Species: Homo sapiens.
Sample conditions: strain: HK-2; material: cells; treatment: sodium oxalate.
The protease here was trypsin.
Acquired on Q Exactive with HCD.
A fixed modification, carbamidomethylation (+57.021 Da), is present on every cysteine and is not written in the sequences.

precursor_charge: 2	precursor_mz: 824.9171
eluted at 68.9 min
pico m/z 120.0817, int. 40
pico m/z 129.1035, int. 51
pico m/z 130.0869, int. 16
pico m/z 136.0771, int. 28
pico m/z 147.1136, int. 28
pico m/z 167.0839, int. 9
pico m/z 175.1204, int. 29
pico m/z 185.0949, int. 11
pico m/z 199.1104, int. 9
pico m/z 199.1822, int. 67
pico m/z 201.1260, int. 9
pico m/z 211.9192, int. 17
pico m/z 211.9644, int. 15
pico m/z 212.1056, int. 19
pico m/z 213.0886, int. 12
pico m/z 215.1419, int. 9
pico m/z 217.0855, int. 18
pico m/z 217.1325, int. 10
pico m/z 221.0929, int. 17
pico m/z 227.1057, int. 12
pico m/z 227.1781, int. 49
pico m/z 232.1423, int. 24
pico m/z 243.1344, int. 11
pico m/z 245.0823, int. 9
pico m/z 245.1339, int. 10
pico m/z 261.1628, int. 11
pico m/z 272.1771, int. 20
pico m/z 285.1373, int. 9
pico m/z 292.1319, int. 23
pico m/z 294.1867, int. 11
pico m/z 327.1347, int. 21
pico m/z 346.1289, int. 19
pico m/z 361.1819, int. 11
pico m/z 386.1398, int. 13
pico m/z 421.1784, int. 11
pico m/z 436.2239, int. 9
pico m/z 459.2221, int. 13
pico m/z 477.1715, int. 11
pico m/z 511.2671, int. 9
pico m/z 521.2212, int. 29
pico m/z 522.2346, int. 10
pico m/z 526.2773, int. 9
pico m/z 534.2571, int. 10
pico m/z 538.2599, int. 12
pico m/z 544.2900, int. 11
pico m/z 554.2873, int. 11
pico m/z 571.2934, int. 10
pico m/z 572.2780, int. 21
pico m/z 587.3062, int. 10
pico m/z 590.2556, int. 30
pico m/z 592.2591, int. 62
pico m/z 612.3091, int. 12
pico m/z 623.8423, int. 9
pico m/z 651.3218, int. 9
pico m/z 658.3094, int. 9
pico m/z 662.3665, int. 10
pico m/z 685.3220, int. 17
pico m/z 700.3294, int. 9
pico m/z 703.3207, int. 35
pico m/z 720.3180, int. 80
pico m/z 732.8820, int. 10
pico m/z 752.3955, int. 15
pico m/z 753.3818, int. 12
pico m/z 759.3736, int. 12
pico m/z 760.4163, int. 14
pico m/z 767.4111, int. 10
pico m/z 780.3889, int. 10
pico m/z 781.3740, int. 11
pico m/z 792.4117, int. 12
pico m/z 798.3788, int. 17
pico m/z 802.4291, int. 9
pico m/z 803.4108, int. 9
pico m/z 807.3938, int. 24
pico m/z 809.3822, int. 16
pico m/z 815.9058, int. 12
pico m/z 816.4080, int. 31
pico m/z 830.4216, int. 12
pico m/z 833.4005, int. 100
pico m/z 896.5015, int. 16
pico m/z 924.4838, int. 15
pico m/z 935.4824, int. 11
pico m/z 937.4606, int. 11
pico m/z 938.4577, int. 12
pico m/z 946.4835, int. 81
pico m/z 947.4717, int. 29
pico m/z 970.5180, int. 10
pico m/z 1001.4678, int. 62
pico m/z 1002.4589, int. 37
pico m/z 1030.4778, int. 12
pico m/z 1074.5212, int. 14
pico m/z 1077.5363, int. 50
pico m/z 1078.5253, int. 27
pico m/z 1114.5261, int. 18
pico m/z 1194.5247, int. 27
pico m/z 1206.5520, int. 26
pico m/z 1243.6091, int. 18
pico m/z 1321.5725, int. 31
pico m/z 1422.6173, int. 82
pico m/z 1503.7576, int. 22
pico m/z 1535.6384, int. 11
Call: ILTDEMLLQACEGR (0.99)
Modified residues: only the fixed ones
Elemental formula: C68H117N19O24S2
Monoisotopic mass: 1647.7960 Da
Matched intensity: 42%
From protein: G patch domain-containing protein 4 (GPATCH4, Q5T3I0)
Taxon: Homo sapiens
Precursor neutral mass: 1647.820 Da
Residues whose order the peaks leave open: none
Peak labels: 175.1204 y1; 232.1423 y2; 361.1819 y3; 521.2212 y4; 592.2591 y5; 720.3180 y6; 833.4005 y7; 946.4835 y8; 1077.5363 y9; 1206.5520 y10; 1321.5725 y11; 1422.6173 y12; 227.1781 b2; 703.3207 b6; 816.4080 b7; 759.3736 y13-18(2+); 554.2873 b5-18; 685.3220 b6-18; 199.1822 a2; 815.9058 precursor-18(2+); 346.1289 internal TDE; 477.1715 internal TDEM